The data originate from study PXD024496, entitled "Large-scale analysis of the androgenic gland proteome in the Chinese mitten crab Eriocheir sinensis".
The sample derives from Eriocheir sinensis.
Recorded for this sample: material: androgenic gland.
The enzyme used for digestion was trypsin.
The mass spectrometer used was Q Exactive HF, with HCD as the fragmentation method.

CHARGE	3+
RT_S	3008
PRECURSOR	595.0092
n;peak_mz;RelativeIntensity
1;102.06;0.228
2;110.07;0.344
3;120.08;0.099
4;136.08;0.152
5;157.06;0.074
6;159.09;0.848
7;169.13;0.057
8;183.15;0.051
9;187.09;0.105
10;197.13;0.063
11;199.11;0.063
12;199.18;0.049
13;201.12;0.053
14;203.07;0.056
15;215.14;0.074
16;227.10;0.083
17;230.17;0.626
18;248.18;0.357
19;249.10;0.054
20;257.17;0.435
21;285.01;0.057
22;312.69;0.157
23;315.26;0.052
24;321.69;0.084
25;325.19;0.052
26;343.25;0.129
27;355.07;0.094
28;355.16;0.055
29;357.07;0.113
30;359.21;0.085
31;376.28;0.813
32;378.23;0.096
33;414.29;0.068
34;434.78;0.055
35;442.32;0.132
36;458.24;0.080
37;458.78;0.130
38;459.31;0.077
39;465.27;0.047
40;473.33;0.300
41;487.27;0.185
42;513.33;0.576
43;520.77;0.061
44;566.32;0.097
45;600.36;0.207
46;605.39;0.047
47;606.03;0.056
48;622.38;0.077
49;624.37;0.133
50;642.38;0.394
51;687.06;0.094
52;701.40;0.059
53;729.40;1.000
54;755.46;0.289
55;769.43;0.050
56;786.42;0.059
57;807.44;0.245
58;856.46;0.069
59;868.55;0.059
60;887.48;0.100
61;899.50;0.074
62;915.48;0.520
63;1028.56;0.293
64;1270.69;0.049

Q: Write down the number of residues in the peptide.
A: Residue count: 10.

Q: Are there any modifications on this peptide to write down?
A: Yes. Modification entry: a TMT 6/10/11-plex tag on the N-terminus and a TMT 6/10/11-plex tag on K10.

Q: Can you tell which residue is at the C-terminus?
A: K, that is, lysine.

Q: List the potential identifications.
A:
#1 [TMT6plex]-EQLEWLIEHK[TMT6plex] (confidence 0.99)

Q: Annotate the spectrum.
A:
mz,ion
102.06,imm E
110.07,imm H
159.09,imm W
230.17,tag ion
257.17,y2(2+)
312.69,y3-18(2+)
321.69,y3(2+)
359.21,b1
376.28,y1
378.23,y4(2+)
434.78,y5(2+)
487.27,b2
513.33,y2
600.36,b3
624.37,y3-18
642.38,y3
701.40,a4
729.40,b4
755.46,y4
868.55,y5
887.48,a5
915.48,b5
1028.56,b6
1270.69,b8